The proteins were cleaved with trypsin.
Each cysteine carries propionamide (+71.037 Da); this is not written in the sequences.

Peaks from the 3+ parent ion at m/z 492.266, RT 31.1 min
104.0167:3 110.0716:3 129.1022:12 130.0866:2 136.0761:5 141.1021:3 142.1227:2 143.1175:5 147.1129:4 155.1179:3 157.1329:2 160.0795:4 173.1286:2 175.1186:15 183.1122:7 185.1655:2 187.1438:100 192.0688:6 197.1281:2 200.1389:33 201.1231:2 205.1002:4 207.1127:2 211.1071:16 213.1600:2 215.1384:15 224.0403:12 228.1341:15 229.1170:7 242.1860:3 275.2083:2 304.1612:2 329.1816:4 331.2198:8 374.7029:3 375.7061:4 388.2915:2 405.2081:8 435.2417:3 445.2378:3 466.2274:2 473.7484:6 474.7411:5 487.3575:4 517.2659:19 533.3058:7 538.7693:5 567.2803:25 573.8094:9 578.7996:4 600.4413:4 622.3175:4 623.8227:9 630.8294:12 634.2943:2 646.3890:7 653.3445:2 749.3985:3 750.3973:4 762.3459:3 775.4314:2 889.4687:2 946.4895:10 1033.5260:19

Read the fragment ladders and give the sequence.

Precursor (3+) at m/z 492.266: neutral mass 1473.776 Da.

y ladder (C-terminus first), start = water + proton (19.018):
y1 175.1186: +156.1008 = R
y2 304.1612: +129.0426 = E
y3 405.2081: +101.0469 = T
y4 533.3058: +128.0977 = K
y5 646.3890: +113.0832 = L/I
y6 775.4314: +129.0424 = E
y7 889.4687: +114.0373 = N
y8 946.4895: +57.0208 = G
y9 1033.5260: +87.0365 = S
Taking the last y ion from MH+ leaves 441.26 = a gap, not read here

Here is the b series, read from the N-terminus and starting from a proton (1.007):
b2 215.1384: +214.1311 = possibly L/I + T (order not shown)
b3 329.1816: +114.0432 = N

b 329.1816 plus y 1033.5260 differs from the neutral mass plus two protons by 113.08 = L/I

Partial sequence: <gap 214.1311>NLSGNELKTER. Each L may be isoleucine.

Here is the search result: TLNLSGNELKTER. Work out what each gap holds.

- TL: calculated 214.132, observed 214.1311
Peptide mass: 1473.779 Da (calculated).

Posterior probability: 99%
Assigned peaks:
187.1438  a2
200.1389  int LN-CO
1033.5260  y9
517.2659  y9²⁺
228.1341  int LN
215.1384  b2
175.1186  y1
630.8294  y11²⁺
946.4895  y8
573.8094  y10²⁺
405.2081  y3
183.1122  int LS-H2O
533.3058  y4
646.3890  y5
473.7484  y8²⁺
622.3175  y11-NH3²⁺
329.1816  b3
445.2378  y7²⁺
242.1860  int LK
173.1286  int LS-CO
201.1231  int LS
775.4314  y6
889.4687  y7
304.1612  y2
197.1281  b2-H2O
Probably co-isolated: AYRDQQLLVLKK [z=3] - y1 147.1129, y2 275.2083, y3 388.2915, y4 487.3575, y5 600.4413, b5 634.2943, b6 762.3459